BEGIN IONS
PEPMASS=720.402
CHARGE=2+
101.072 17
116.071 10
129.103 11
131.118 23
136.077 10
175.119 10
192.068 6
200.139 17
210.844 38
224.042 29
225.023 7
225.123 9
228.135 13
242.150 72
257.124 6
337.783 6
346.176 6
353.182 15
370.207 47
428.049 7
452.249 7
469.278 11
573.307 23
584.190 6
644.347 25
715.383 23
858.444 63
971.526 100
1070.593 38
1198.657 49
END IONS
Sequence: LQQVIE[Methyl]AAVQNGR
How sure: highly likely, 90%
PTMs: methylation on E6
Molecular formula: C61H106N20O20
Share of listed intensity explained: 78%
Backbone bonds with an ion: 8 of 12
Measured neutral mass: 1438.789 Da
Residues the ladder does not order: L1-Q2, V9-G12
Fragment ions:
m/z 101.072: imm(Q)
m/z 175.119: y1
m/z 200.139: QV-CO internal
m/z 225.123: b2-NH3
m/z 228.135: QV internal
m/z 242.150: b2
m/z 257.124: QQ internal
m/z 353.182: b3-NH3
m/z 370.207: b3
m/z 452.249: b4-NH3
m/z 469.278: b4
m/z 573.307: y5
m/z 644.347: y6
m/z 715.383: y7
m/z 858.444: y8
m/z 971.526: y9
m/z 1070.593: y10
m/z 1198.657: y11

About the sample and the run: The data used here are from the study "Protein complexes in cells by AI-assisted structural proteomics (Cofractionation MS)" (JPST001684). The sample derives from Bacillus subtilis subsp. subtilis str. 168. Conditions of this sample: strain: 168. Cleaved with trypsin. Which instrument? Q Exactive.